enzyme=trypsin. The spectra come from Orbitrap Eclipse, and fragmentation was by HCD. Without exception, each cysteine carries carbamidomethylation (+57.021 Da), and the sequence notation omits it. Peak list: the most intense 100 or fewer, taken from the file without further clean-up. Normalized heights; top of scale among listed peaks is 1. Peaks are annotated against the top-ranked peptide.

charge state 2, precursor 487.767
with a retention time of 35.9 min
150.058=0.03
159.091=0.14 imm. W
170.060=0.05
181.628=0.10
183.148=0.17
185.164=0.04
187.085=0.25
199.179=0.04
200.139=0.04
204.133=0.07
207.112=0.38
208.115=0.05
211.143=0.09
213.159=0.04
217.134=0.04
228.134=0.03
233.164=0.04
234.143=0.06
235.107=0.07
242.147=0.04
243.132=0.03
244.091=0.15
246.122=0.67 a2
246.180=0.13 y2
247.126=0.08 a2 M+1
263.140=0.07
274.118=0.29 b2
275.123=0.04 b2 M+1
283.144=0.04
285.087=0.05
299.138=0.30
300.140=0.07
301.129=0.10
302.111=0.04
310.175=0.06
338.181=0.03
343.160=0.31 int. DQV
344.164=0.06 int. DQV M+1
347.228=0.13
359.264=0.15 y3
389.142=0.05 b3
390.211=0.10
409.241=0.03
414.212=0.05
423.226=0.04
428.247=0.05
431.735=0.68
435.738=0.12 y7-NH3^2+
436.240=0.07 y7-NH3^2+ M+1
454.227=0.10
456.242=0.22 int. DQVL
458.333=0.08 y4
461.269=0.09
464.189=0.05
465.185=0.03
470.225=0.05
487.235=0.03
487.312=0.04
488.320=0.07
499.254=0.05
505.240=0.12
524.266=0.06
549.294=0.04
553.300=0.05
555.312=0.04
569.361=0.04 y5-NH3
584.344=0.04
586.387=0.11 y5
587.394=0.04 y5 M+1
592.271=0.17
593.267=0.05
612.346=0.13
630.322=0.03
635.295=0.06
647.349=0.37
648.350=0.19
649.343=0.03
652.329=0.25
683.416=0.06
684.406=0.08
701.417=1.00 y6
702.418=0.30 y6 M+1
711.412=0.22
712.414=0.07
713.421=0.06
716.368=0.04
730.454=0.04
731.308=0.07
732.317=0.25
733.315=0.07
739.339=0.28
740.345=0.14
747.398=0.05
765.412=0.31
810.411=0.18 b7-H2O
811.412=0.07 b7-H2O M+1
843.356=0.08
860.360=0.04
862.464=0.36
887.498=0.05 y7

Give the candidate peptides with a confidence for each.
#1 SWDQVLVK - very high

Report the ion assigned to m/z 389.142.
The peak at m/z 389.142 comes from b3, that is, the first 3 residues (SWD), charge 1+.

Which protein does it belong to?
Nucleoporin NSP1 (NSP1, P14907), residues 664 to 671.